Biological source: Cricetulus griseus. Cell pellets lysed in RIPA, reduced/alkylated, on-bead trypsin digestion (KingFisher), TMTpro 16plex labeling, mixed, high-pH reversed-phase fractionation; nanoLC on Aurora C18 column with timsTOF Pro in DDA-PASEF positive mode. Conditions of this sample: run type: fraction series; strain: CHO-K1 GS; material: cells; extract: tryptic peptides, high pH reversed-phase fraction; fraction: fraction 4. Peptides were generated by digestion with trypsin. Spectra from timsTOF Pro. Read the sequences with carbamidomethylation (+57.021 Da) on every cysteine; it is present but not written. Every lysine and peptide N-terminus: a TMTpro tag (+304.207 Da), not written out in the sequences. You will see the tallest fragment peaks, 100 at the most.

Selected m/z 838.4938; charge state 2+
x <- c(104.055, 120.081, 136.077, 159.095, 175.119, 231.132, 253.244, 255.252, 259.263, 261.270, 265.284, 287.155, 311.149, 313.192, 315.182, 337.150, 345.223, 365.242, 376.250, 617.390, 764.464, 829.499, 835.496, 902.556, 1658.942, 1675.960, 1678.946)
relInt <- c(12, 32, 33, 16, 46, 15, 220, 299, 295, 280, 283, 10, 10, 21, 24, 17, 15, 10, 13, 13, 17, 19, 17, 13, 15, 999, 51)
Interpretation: AQLFALTGVQPAR [strong]
PTMs: only the fixed ones | Cleavages seen: 5 of 12 | Observed mass: 1674.973 Da
Marked peaks: 120.081: F immonium, 175.119: y(1), 376.250: b(1), 617.390: b(3), 764.464: b(4), 829.499: precursor-H2O(2+), 835.496: b(5)